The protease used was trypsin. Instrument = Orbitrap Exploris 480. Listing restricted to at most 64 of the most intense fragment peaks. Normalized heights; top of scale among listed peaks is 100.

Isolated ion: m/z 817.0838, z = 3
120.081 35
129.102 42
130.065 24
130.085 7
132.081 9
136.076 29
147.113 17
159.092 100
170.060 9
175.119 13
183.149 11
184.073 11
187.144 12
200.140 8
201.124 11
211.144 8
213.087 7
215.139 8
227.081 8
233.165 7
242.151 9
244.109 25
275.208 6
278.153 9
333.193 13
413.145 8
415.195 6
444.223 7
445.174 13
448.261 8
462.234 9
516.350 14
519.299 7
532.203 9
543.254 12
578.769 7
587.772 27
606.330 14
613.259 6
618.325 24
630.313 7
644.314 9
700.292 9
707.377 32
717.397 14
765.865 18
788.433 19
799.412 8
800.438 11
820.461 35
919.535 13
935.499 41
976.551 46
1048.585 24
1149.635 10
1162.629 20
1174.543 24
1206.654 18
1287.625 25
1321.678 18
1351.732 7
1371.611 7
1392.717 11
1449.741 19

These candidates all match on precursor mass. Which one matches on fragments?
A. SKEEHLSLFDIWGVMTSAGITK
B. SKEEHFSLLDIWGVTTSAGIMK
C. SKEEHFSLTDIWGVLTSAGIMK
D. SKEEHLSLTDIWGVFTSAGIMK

C, namely SKEEHFSLTDIWGVLTSAGIMK.

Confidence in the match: high
Explained peaks: 159.092 (immonium W), 976.551 (y10), 129.102 (y1-H2O), 820.461 (y8), 120.081 (immonium F), 707.377 (y7), 587.772 (b10²⁺), 1287.625 (b11), 244.109 (internal WG), 1174.543 (b10), 1162.629 (y11), 765.865 (b13²⁺), 147.113 (y1), 606.330 (y6), 919.535 (y9), 187.144 (internal LT-CO), 201.124 (internal SL), 242.151 (internal AGI), 644.314 (b11²⁺), 278.153 (y2), 448.261 (y4), 215.139 (internal LT), 519.299 (y5), 130.085 (y1-NH3), 578.769 (b10-H2O²⁺), 415.195 (internal DIW)